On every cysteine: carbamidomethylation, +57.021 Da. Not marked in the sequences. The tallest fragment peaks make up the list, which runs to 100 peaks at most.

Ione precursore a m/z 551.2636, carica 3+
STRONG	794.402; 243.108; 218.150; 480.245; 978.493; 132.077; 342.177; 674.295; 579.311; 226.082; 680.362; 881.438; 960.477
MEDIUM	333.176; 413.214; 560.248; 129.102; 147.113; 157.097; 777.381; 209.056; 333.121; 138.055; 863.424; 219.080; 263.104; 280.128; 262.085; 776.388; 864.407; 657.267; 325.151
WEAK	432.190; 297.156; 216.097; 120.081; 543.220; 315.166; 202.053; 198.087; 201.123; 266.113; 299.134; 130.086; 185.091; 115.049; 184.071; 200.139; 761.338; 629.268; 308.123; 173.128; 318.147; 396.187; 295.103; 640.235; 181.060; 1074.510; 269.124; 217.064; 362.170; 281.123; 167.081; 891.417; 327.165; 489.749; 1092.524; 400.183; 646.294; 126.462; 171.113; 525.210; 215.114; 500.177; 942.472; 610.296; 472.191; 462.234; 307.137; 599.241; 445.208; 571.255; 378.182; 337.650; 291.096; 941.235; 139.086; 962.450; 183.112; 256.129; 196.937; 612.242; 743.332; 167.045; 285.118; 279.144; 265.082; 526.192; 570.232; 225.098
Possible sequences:
1) NQVAM[+15.9949]NPSNTVFDAK 0.99
Chemical formula: C69H110N20O25S
Bond coverage: 13 of 14
From protein: Heat shock protein 70 (SMACR_08900, A0A8S8ZGZ7)
Location: 55-69
Protein's organism: Sordaria macrospora
Observed mass: 1650.769 Da
What each peak is: {"120.08": "imm F", "129.10": "y1-18", "130.09": "y1-17", "147.11": "y1", "157.10": "int PS-28", "167.08": "int PS-18", "171.11": "int VA", "185.09": "int PS", "198.09": "int NT-18", "200.14": "y2-18", "201.12": "y2-17", "215.11": "a2", "216.10": "int NT", "218.15": "y2", "219.08": "int AM[+15.9949]", "225.10": "b2-18", "226.08": "b2-17", "243.11": "b2", "262.09": "int M[+15.9949]N", "263.10": "int FD", "281.12": "int NPS-18", "299.13": "int NPS", "315.17": "y3-18", "318.15": "int VAM[+15.9949]", "325.15": "b3-17", "333.12": "int AM[+15.9949]N", "333.18": "y3", "342.18": "b3", "362.17": "int VFD", "396.19": "b4-17", "400.18": "int PSNT", "413.21": "b4", "432.19": "int VAM[+15.9949]N", "462.23": "y4-18", "480.25": "y4", "489.75": "y9^2", "543.22": "b5-17", "560.25": "b5", "579.31": "y5", "610.30": "b6-64", "646.29": "a6", "657.27": "b6-17", "674.30": "b6", "680.36": "y6", "776.39": "y7-18", "777.38": "y7-17", "794.40": "y7", "863.42": "y8-18", "864.41": "y8-17", "881.44": "y8", "960.48": "y9-18", "978.49": "y9", "1074.51": "y10-18", "1092.52": "y10"}

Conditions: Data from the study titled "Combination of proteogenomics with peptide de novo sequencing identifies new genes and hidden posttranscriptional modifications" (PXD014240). Sample species: Sordaria macrospora. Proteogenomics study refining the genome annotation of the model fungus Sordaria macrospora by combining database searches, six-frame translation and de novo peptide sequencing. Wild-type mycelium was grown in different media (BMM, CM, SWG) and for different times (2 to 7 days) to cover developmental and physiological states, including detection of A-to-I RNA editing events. Sample details: strain: R19027 (wild type); genotype: wild type; genome: PRJNA391581; material: mycelium; time: 7 days; medium: BMM liquid medium; method: trypsin digestion, pH 8. Protease: trypsin.